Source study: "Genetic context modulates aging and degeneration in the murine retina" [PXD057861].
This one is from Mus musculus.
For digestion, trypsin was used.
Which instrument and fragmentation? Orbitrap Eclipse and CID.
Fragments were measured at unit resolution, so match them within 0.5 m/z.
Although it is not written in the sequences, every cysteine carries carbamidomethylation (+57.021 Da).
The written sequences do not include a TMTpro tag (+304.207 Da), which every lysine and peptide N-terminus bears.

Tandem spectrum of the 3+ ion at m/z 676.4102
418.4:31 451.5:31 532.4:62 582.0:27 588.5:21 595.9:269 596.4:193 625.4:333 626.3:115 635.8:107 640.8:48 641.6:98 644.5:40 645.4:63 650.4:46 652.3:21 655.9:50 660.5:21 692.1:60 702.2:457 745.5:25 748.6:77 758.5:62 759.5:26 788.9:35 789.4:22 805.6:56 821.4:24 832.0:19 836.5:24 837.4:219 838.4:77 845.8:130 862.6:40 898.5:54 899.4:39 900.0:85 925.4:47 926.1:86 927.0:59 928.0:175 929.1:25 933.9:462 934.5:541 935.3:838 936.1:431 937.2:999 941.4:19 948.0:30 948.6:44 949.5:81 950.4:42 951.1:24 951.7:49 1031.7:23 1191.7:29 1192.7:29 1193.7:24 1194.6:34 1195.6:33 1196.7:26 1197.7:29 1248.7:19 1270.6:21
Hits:
1. NLILKPDSSLYR (confidence 0.99)
Modified residues: only the fixed ones
Formula: C80[13C]14H157N19[15N]4O25
Error: +0.8 ppm
Matched intensity: 29%
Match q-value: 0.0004
Order not shown by the fragments: N1-L2, S9-L10, Y11-R12
Labelled peaks:
mz,ion
532.4,b2
595.9,b5^2
625.4,y5
626.3,y5 iso1
635.8,y8^2 or b6-H2O^2
644.5,b6^2
645.4,b3
692.1,y9^2
702.2,b7^2
745.5,b8^2
748.6,y10^2
758.5,b4
759.5,b4 iso1
837.4,y7
838.4,y7 iso1
845.8,b10^2